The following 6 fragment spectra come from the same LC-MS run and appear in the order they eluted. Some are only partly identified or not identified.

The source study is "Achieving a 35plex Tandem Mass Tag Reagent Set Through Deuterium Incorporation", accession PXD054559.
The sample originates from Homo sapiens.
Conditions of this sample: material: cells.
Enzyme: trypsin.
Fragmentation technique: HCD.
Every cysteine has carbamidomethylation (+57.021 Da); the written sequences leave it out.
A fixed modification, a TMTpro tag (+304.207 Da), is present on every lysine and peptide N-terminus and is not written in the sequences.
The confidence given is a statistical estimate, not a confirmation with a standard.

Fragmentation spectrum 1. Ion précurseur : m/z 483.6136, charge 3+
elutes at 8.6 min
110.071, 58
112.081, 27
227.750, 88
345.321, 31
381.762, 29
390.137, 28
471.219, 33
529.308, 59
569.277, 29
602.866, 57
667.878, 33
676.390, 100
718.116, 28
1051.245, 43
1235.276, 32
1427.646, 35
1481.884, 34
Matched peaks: none
Shortlist: unidentified

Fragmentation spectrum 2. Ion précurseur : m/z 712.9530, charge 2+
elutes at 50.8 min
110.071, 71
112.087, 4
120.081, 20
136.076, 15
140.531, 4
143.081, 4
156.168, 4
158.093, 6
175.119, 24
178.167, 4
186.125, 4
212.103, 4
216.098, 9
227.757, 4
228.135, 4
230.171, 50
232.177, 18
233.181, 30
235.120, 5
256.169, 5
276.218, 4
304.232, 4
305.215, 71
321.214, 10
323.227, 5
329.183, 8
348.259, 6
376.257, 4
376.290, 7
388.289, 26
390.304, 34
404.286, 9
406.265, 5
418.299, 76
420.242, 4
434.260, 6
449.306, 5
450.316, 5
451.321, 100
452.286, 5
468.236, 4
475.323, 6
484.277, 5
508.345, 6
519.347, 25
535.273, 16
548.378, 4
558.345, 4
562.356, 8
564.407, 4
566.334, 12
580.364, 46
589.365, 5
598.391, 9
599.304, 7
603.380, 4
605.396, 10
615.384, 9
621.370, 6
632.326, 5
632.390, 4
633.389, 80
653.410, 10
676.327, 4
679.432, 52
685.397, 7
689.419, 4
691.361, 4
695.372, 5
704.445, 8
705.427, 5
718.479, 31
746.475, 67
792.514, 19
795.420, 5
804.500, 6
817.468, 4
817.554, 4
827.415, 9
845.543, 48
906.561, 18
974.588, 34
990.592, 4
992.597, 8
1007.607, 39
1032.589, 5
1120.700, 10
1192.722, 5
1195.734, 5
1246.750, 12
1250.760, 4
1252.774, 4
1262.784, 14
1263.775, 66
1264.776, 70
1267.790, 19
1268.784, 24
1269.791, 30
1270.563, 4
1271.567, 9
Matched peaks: 451.321 y1 | 580.364 y2 | 679.432 y3 | 792.514 y4 | 906.561 y5 | 1007.607 y6 | 418.299 b1 | 519.347 b2 | 633.389 b3 | 746.475 b4 | 845.543 b5 | 974.588 b6 | 562.356 y2-H2O | 615.384 b3-H2O | 390.304 a1 | 605.396 a3 | 718.479 a4 | 817.554 a5 | 704.445 p-NH3++ | 216.098 int TN | 228.135 int NL | 329.183 int TNL | 305.215 whole tag
Shortlist:
1. ITNLVEK	0.75
2. LTNIVEK	0.15
I/L variants: identical fragment masses.

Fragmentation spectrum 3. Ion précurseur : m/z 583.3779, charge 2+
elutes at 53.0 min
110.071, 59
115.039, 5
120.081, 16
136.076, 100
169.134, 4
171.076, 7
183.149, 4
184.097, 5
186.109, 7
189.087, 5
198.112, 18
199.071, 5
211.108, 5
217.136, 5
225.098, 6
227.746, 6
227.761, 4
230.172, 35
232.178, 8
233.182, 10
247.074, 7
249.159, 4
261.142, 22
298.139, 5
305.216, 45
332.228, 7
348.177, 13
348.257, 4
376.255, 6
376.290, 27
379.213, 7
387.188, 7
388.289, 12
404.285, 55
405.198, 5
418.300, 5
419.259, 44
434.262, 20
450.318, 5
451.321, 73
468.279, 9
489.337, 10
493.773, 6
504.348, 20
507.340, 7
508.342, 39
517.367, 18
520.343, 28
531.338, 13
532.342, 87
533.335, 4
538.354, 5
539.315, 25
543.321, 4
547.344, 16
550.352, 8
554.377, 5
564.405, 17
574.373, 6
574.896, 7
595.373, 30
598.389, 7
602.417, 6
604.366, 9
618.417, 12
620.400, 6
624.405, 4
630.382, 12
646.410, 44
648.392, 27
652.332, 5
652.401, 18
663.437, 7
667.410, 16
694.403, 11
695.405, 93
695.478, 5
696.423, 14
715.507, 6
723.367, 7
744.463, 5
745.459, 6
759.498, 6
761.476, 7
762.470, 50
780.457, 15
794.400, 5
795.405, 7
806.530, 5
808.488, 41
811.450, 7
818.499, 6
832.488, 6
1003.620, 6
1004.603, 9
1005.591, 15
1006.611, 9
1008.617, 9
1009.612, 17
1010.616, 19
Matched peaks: none
Shortlist: no reliable match

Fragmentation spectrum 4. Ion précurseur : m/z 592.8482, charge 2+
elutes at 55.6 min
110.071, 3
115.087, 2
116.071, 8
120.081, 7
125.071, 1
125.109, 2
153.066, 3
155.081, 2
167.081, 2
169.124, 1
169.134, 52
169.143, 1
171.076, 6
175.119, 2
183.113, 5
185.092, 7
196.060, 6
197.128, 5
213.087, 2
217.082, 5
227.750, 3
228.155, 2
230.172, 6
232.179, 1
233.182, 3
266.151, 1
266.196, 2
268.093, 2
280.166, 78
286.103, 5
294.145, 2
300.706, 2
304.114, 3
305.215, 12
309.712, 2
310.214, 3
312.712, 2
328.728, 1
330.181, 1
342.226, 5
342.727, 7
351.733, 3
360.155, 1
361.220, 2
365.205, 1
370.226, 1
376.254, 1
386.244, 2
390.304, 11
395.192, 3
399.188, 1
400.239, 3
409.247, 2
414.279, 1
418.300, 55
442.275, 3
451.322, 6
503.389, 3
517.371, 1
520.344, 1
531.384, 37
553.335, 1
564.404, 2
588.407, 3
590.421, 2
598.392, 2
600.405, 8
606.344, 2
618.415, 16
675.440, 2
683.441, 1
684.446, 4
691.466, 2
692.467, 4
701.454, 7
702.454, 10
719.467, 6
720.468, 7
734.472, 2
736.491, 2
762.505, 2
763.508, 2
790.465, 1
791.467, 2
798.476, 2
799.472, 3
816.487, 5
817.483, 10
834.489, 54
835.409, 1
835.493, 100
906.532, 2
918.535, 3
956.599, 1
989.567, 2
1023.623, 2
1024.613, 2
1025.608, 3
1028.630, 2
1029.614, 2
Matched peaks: none
Shortlist: unknown

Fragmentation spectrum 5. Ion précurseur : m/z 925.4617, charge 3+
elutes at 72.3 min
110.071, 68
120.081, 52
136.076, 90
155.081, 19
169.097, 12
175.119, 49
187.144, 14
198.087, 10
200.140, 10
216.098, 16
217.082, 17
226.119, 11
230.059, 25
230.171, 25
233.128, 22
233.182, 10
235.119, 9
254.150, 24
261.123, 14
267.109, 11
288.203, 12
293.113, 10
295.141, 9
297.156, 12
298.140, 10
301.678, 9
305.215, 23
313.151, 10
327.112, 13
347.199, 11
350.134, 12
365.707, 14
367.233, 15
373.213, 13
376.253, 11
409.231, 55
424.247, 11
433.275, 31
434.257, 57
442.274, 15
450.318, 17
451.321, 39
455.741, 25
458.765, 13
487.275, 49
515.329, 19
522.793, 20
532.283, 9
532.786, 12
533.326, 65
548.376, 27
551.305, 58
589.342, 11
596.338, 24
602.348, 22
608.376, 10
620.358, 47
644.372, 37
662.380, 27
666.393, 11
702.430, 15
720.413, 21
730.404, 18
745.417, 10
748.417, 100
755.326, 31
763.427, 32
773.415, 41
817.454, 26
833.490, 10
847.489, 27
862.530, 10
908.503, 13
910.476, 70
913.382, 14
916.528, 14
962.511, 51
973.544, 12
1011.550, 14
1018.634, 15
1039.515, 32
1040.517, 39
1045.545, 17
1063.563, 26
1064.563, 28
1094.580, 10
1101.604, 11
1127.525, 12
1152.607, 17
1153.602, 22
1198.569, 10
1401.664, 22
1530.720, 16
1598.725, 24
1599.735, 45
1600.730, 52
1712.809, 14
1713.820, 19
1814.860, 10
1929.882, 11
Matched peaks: none
Shortlist: no reliable match

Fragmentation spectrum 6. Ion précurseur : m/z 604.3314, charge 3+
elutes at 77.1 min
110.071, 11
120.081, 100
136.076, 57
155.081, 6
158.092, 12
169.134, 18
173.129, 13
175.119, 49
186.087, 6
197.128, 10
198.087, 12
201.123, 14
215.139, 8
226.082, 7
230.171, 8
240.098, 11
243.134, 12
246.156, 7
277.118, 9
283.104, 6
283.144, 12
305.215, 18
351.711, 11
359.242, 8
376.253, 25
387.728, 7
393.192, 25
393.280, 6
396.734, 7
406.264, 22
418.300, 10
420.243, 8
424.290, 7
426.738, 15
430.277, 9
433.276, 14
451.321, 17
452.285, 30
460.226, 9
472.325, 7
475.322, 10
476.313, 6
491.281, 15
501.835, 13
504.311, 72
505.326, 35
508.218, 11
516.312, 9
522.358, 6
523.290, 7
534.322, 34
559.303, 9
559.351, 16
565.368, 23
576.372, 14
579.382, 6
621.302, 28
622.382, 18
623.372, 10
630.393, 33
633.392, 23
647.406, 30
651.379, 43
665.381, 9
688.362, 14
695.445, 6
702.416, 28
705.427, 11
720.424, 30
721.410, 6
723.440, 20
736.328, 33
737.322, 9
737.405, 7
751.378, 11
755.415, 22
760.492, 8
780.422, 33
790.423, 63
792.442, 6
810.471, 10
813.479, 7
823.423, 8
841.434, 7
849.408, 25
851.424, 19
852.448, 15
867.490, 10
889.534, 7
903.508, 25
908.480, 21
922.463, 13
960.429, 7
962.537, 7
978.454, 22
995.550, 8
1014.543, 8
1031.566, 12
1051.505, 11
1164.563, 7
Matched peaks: 175.119 y1 | 246.156 y2 | 359.242 y3 | 472.325 y4 | 559.351 y5 | 630.393 y6 | 790.423 y7 | 903.508 y8 | 1031.566 y9 | 376.253 b1 | 504.311 b2 | 651.379 b3 | 780.422 b4 | 908.480 b5 | 158.092 y1-NH3 | 1014.543 y9-NH3 | 1164.563 b7-NH3 | 476.313 a2 | 120.081 imm(F) | 305.215 whole tag
Shortlist:
1. AQFEQLCASLLAR	0.99
PTMs: only the fixed ones; Theoretical neutral mass: 1809.9732 Da; Order taken from the database: none